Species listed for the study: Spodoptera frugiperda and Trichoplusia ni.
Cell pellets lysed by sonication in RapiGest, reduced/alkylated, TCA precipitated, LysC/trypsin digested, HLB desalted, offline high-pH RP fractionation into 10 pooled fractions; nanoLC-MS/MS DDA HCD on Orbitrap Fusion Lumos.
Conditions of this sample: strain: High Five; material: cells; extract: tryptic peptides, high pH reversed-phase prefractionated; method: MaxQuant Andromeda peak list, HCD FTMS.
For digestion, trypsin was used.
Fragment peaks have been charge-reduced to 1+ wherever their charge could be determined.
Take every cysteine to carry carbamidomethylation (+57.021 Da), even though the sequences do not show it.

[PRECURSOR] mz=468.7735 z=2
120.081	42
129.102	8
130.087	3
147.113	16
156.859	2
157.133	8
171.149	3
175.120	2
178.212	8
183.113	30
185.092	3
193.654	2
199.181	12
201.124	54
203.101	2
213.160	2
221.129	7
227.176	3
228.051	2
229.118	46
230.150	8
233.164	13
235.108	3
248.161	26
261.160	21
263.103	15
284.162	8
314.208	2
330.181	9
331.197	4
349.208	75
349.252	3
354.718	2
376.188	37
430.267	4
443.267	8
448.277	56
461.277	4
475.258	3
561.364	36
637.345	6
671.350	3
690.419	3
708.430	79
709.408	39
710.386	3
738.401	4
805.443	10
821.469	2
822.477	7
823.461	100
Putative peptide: LDFLVTTK, secure, 99%
Elemental formula: C44H73N9O13 | Monoisotopic mass: 935.5328 Da | Precursor error: -0.4 ppm | Intensity explained: 80% | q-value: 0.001 | Precursor neutral mass: 935.532 Da
Fragment annotation: 120.08 is immonium F | 129.10 is y1-H2O | 130.09 is y1-NH3 | 147.11 is y1 | 185.09 is internal TT-H2O | 201.12 is a2 | 203.10 is internal TT | 213.16 is internal LV | 229.12 is b2 | 230.15 is y2-H2O | 233.16 is internal FL-CO | 235.11 is internal DF-CO | 248.16 is y2 | 261.16 is internal FL | 263.10 is internal DF | 314.21 is internal LVT | 331.20 is y3-H2O | 349.21 is y3 | 354.72 is y6++ | 376.19 is b3 | 430.27 is y4-H2O | 448.28 is y4 | 461.28 is internal FLVT | 475.26 is internal DFLV | 561.36 is y5 | 690.42 is y6-H2O | 708.43 is y6 | 805.44 is y7-H2O | 823.46 is y7